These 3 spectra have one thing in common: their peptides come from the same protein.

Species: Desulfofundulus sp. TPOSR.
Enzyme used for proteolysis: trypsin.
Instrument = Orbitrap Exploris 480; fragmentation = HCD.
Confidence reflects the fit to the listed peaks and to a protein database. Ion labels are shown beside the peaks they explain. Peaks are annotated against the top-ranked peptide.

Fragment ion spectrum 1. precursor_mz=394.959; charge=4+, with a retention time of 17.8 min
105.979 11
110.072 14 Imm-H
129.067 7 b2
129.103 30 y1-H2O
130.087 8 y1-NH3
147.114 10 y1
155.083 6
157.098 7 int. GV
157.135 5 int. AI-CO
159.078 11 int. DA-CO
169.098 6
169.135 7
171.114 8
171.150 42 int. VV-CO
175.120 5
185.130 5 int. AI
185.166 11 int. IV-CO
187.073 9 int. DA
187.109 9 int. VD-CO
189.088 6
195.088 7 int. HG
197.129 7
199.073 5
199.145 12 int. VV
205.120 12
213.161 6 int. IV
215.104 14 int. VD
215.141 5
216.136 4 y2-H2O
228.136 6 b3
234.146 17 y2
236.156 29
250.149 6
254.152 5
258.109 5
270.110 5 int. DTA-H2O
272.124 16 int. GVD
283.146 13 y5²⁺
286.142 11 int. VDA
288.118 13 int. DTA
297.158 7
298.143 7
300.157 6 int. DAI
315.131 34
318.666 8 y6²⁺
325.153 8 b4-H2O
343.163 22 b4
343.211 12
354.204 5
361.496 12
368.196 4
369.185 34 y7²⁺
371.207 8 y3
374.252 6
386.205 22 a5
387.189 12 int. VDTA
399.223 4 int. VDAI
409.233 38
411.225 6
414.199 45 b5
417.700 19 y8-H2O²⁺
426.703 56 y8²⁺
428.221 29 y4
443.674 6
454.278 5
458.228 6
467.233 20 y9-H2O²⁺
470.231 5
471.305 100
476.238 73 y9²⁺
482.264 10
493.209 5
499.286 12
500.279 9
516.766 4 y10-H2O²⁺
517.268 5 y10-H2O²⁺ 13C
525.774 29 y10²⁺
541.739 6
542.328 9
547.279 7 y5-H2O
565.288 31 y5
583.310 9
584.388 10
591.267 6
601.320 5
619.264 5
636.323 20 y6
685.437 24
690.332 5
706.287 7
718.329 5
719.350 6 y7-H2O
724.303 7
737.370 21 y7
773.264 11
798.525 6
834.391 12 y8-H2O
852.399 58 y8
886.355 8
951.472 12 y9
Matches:
1. AGVDAIVVDTAHGHSK 99%

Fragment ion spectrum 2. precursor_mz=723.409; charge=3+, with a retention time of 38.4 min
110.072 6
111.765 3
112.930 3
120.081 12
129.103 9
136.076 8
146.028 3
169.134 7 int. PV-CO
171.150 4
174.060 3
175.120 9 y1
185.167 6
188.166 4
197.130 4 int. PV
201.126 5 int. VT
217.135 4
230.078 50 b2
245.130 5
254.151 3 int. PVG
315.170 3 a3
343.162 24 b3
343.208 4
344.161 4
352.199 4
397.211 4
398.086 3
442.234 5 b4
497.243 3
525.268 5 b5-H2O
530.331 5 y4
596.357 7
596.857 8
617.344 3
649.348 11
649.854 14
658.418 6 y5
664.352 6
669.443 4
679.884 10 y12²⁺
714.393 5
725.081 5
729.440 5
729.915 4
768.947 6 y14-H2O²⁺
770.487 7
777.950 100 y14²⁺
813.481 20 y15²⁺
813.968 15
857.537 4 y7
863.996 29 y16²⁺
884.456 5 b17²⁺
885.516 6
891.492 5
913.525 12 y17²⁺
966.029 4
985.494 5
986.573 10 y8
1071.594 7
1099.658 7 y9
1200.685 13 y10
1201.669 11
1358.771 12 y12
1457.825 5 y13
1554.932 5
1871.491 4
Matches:
1. DNLVTAPVGTTLEQAKEILR 99%

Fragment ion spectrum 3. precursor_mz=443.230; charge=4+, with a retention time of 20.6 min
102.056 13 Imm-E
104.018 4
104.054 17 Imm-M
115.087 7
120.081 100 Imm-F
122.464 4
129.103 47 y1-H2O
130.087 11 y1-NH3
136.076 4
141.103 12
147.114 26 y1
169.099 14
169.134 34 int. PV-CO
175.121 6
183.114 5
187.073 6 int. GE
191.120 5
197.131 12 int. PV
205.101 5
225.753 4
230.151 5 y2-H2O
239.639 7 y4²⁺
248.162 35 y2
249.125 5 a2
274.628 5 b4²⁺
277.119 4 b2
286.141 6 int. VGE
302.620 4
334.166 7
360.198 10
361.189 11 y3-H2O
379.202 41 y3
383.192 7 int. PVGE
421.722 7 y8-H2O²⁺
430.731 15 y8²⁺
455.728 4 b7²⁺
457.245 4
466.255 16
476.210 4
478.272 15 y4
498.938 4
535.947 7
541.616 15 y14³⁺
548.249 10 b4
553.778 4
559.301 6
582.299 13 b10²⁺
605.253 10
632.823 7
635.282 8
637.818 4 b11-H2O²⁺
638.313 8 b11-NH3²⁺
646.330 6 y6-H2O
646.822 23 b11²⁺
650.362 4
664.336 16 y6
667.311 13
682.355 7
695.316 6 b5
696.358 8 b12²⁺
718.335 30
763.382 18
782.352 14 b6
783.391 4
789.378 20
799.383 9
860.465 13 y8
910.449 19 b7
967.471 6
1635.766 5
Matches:
1. FERDFSKPVGEVMTK 99%

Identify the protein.
Inosine-5'-monophosphate dehydrogenase (guaB, A0A1M6CIL3, Desulfofundulus thermosubterraneus).

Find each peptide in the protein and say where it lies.
FERDFSKPVGEVMTK (143-157), DNLVTAPVGTTLEQAKEILR (158-177), AGVDAIVVDTAHGHSK (241-256).

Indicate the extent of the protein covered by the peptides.
They cover 10% of the protein, 51 of its 486 residues.